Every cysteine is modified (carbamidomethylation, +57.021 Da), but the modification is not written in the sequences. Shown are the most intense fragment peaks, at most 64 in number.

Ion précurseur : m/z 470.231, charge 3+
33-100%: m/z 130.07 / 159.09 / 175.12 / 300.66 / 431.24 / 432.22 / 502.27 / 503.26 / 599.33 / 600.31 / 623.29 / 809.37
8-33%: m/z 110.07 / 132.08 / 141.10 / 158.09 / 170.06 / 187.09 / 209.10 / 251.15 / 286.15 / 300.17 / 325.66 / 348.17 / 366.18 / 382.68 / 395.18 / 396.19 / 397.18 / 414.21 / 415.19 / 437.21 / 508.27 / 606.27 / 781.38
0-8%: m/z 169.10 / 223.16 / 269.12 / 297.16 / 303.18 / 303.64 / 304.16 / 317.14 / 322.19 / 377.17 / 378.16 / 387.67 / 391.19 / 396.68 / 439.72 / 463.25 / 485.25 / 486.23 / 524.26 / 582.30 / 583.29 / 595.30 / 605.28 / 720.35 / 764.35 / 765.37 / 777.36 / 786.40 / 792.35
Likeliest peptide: WAHLDWPAQ[Deamidated]QR, probability 0.70; else WAHLDWPAQQ[Deamidated]R, probability 0.25
The fragments leave the site open.
Precursor neutral mass: 1407.671 Da
Annotated peaks (first sequence):
- immonium H, 110.07
- internal-PA-CO, 141.10
- y1-NH3, 158.09
- immonium W, 159.09
- internal-PA, 169.10
- y1, 175.12
- internal-AH, 209.10
- internal-HL-CO, 223.16
- internal-HL, 251.15
- y2-NH3, 286.15
- y5++, 300.66
- y2, 303.18
- internal-AHL, 322.19
- internal-HLD, 366.18
- b3-H2O, 377.17
- b3, 395.18
- y3-H2O, 414.21
- y3-NH3, 415.19
- y3, 432.22
- internal-AHLD, 437.21
- y4-H2O, 485.25
- y4-NH3, 486.23
- y4, 503.26
- b4, 508.27
- y5-NH3, 583.29
- a5, 595.30
- y5, 600.31
- b5-H2O, 605.28
- b5, 623.29
- a6, 781.38
- y6, 786.40
- b6, 809.37

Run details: Source organism: Homo sapiens. Digestion: trypsin. Fragmentation was carried out by HCD.